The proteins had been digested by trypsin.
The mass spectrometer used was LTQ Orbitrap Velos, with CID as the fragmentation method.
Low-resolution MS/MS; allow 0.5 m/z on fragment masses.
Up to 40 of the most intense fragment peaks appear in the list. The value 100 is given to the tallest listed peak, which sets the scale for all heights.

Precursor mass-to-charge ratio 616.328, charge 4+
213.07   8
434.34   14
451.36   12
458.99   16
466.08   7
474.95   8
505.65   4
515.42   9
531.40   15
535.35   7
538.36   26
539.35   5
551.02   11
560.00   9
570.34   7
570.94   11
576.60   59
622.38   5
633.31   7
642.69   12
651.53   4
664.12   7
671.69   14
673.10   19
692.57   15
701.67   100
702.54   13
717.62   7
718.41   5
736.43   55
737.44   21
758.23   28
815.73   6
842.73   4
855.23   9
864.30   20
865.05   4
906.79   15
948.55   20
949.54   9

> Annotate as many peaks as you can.
434.34 (b1); 451.36 (y1); 458.99 (y5^2); 474.95 (b6^2); 505.65 (y11^3); 515.42 (y6^2); 531.40 (b7^2); 535.35 (b2); 538.36 (y2); 539.35 (y2 isotope); 551.02 (y7^2 or b8-18^2); 560.00 (b8^2); 576.60 (y13^3); 622.38 (b3); 651.53 (y3); 664.12 (y9-18^2); 673.10 (y9^2 or b10-18^2); 692.57 (y10-18^2); 701.67 (y10^2); 717.62 (b11^2); 736.43 (b4); 737.44 (b4 isotope); 758.23 (y11^2); 815.73 (y12^2); 842.73 (b13^2); 855.23 (y13-18^2); 864.30 (y13^2); 906.79 (b14^2); 948.55 (b6); 949.54 (b6 isotope)

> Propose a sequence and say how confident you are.
[iTRAQ8plex]-ETSNPDLGEDAIHQLSK[iTRAQ8plex]
Reliability: confident, 99%

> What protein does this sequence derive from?
WD repeat-containing protein 75 (Wdr75, A6INT4, Rattus norvegicus), residues 793 to 809.

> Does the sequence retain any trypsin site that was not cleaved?
Zero.

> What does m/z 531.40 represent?
m/z 531.40 is b7^2: the first 7 residues (ETSNPDL), charge 2+.